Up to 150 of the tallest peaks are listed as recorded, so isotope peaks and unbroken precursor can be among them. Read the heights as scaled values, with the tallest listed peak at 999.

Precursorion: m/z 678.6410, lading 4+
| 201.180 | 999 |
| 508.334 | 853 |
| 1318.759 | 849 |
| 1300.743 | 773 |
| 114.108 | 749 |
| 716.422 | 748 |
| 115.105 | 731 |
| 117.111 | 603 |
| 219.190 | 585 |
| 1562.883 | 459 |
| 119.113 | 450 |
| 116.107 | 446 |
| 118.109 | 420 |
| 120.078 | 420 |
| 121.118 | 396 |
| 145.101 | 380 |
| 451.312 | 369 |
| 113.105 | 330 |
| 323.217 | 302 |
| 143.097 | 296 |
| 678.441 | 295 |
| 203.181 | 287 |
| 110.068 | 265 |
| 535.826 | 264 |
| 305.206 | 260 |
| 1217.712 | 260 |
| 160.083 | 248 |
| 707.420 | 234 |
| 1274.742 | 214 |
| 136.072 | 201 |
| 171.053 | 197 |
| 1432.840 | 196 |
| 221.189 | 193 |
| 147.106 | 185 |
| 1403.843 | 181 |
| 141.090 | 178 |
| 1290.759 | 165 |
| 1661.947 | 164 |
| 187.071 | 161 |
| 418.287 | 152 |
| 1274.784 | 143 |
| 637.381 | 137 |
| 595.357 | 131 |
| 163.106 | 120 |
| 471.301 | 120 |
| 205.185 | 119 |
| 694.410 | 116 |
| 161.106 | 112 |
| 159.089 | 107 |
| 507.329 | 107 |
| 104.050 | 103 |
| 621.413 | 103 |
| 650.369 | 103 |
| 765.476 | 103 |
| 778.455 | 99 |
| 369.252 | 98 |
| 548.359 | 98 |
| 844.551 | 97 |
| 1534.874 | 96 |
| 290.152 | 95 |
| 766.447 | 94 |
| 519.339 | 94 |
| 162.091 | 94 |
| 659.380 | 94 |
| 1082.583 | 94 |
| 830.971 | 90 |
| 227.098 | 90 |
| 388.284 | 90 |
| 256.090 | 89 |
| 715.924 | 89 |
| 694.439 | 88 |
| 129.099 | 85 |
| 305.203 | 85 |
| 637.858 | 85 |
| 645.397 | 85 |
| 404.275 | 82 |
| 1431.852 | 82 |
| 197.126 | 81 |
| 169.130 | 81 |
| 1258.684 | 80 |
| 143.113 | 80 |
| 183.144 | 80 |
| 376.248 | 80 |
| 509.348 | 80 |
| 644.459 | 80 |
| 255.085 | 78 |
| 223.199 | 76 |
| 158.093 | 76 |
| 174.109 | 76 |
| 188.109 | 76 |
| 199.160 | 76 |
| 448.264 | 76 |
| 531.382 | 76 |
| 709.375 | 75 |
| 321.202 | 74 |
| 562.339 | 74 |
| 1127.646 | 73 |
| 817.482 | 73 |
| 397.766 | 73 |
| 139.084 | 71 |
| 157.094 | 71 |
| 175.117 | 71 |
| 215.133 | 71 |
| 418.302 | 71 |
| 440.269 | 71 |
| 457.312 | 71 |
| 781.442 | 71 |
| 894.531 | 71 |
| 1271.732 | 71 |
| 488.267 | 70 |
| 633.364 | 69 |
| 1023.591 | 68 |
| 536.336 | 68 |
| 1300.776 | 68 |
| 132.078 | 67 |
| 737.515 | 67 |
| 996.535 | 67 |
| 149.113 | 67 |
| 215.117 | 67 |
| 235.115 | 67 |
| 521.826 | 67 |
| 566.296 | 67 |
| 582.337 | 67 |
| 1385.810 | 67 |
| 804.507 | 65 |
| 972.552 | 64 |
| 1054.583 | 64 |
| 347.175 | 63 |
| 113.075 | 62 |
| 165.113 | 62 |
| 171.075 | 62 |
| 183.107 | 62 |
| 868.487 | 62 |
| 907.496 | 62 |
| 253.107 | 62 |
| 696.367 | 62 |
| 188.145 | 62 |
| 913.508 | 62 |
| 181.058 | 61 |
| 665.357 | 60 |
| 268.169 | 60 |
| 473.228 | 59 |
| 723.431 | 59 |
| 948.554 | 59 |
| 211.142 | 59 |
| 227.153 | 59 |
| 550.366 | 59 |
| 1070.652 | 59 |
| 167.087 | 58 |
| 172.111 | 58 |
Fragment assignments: 451.312 is y1 +K(+304.21); 508.334 is y2 +G; 621.413 is y3 +L; 765.476 is y5 +SG; 894.531 is y6 +E; 737.515 is b1 +(+304.21)-K(+304.21); 369.252 is b1++; 397.766 is b2++ +G; 471.301 is b3++ +F; 1070.652 is b4 +E; 535.826 is b4++; 1217.712 is b5 +F; 1318.759 is b6 +T; 1431.852 is b7 +L; 716.422 is b7++; 1562.883 is b8 +M; 1661.947 is b9 +V; 1300.743 is b6-H2O; 707.420 is b7-H2O++; 1290.759 is a6; 1403.843 is a7; 104.050 is immonium M; 113.105 is reporter ion; 114.108 is reporter ion; 115.105 is reporter ion; 116.107 is reporter ion; 117.111 is reporter ion; 118.109 is reporter ion; 119.113 is reporter ion; 121.118 is reporter ion
Proposed peptide: (+304.21)-K(+304.21)GFEFTLMVVGESGLGK(+304.21) (99%)
Elemental formula: C103[13C]21H203N28[15N]3O33S
Precursor mass error: -5.4 ppm
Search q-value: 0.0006
Neutral mass: 2710.535 Da
Stretches of unproven order: V10-G11, S13-G14

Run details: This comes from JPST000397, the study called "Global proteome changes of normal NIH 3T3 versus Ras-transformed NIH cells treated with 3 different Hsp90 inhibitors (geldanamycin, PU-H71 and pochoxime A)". Source organism: Mus musculus. The sample: material: cultured fibroblast cells; time: 24 h treatment; medium: DMEM with 10% fetal bovine serum; mixed in run: normal NIH-3T3 and Ras-transformed NIH-3T3 cells treated with vehicle (DMSO), geldanamycin, PU-H71 or pochoxime A. Proteolysis: trypsin. Spectra were acquired on TripleTOF 5600.